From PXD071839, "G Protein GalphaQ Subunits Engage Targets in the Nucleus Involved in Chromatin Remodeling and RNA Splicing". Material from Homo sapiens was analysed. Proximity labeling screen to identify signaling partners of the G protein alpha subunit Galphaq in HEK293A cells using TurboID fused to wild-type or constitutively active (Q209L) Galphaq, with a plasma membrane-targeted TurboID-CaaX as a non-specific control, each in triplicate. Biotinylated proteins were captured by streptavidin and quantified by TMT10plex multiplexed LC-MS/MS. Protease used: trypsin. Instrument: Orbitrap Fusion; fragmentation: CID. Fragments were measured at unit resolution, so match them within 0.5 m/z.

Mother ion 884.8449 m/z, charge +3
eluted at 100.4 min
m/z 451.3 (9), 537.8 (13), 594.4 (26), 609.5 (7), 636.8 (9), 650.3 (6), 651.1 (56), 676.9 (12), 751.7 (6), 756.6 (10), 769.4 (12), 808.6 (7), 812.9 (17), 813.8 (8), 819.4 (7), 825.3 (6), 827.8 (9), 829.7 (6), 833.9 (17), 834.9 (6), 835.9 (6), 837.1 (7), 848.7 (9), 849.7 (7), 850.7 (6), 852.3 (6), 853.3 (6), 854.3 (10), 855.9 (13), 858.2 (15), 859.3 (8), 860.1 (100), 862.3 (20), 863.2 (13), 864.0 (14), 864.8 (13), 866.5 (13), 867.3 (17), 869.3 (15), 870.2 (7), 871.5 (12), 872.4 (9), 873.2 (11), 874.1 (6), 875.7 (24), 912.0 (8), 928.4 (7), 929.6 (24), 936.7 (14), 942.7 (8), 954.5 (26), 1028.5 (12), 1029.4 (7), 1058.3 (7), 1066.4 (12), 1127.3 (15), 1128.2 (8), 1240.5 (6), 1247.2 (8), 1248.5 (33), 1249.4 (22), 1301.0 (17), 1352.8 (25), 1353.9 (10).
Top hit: (tmtpro)-K(tmtpro)AHEILPNLVC(cam)C(cam)SAK(tmtpro)
Probability: 99%
Modified residues: a TMTpro tag on the N-terminus, a TMTpro tag on K1, carbamidomethylation on C11, carbamidomethylation on C12 and a TMTpro tag on K15
Elemental formula: C98[13C]21H201N25[15N]6O31S2
Precursor error: +2.1 ppm
Backbone bonds with an ion: 11 of 14
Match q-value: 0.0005
Protein's organism: Homo sapiens
Observed mass: 2651.513 Da
Assigned peaks:
451.3: y1+ +K(tmtpro)
609.5: y3+ +SA
769.4: y4+ +C(cam)
929.6: y5+ +C(cam)
1028.5: y6+ +V
1352.8: y9+ +PNL
676.9: y9++
808.6: b2+ +(tmtpro)-K(tmtpro)A
537.8: b4++ +HE
594.4: b5++ +I
1301.0: b6+ +L
651.1: b6++
756.6: b8++ +PN
942.7: b11++ +LVC(cam)
1066.4: b13++ +C(cam)S
1029.4: y6+ 13C
1353.9: y9+ 13C